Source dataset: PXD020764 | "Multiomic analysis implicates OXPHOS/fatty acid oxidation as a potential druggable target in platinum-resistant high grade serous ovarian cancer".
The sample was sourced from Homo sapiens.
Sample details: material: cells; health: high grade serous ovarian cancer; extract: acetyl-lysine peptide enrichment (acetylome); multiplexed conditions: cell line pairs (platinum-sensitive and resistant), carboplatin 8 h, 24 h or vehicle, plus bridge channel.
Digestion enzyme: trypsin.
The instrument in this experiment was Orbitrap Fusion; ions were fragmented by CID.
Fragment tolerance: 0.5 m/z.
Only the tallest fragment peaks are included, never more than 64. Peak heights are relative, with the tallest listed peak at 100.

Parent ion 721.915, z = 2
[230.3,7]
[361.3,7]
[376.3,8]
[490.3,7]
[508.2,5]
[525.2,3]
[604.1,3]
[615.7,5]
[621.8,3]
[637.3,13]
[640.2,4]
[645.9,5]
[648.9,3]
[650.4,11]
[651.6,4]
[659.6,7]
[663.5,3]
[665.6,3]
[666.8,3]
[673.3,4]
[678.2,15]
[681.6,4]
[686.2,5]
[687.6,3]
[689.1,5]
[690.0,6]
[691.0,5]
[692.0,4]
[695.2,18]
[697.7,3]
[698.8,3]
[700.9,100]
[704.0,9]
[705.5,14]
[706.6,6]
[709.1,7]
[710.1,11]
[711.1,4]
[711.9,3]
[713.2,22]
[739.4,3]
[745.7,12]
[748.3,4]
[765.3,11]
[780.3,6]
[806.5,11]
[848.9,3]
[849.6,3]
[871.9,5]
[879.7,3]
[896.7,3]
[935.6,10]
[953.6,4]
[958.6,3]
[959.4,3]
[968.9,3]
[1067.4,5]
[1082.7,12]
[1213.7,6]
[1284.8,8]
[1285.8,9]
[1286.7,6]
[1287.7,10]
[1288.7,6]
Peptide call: [TMT6plex]-MFK[Acetyl]QFNK[TMT6plex]
Reliability: 99%
Chemical formula: C62[13C]8H109N13[15N]2O15S; Protein match: Transcription intermediary factor 1-beta (TRIM28, Q13263); Protein positions: 768-774; Protein's organism: Homo sapiens; Order not fixed by the main ion series: none
Ion assignments:
361.3: b1
376.3: y1
508.2: b2
637.3: y3
650.4: a3
678.2: b3
713.2: p-H2O++
765.3: y4
806.5: b4
935.6: y5
953.6: b5
1082.7: y6